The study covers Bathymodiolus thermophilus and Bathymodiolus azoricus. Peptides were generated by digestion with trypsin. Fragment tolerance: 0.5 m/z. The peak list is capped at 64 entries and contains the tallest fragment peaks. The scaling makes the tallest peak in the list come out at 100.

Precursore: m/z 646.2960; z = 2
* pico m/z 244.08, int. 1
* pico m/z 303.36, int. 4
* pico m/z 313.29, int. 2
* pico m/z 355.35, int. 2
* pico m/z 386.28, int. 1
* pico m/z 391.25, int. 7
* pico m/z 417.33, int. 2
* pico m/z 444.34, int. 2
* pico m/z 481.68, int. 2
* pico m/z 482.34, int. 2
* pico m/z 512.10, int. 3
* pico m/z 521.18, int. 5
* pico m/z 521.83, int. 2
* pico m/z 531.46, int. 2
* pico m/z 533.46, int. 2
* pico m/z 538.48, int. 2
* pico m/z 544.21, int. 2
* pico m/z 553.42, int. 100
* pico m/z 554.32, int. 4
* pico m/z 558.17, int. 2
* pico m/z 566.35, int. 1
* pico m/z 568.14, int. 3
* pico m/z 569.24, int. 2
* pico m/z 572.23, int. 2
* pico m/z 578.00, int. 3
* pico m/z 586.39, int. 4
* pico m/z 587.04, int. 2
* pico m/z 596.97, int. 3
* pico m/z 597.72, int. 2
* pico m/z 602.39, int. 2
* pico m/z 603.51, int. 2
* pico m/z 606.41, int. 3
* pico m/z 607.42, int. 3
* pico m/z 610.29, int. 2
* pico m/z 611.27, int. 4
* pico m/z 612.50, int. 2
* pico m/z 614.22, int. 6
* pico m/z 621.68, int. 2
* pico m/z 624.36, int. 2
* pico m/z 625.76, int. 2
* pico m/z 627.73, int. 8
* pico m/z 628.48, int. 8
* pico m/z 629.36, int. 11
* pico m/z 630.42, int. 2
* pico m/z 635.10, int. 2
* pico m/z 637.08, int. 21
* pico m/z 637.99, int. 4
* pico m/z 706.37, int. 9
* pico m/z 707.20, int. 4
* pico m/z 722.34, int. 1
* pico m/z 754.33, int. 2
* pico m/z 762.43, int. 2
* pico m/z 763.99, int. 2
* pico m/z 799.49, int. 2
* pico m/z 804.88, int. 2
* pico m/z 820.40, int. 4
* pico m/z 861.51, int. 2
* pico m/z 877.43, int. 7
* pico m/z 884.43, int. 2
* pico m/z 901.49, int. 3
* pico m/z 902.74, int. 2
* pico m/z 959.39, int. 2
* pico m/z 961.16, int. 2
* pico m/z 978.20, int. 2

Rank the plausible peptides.
VSPMGNPAM(ox)PM(ox)K (high)

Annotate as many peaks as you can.
391.25 is y3; 521.18 is y4-NH3; 553.42 is y10 2+; 586.39 is b6; 596.97 is y11 2+; 637.08 is precursor-H2O 2+; 706.37 is y6; 707.20 is y6 M+1; 820.40 is y7; 877.43 is y8; 884.43 is b9-NH3; 901.49 is b9

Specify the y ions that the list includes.
y3, y6, y7, y8, y10 and y11.

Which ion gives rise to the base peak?
Peak m/z 553.42 -> y10 2+: the last 10 residues (PMGNPAMPMK), charge 2+.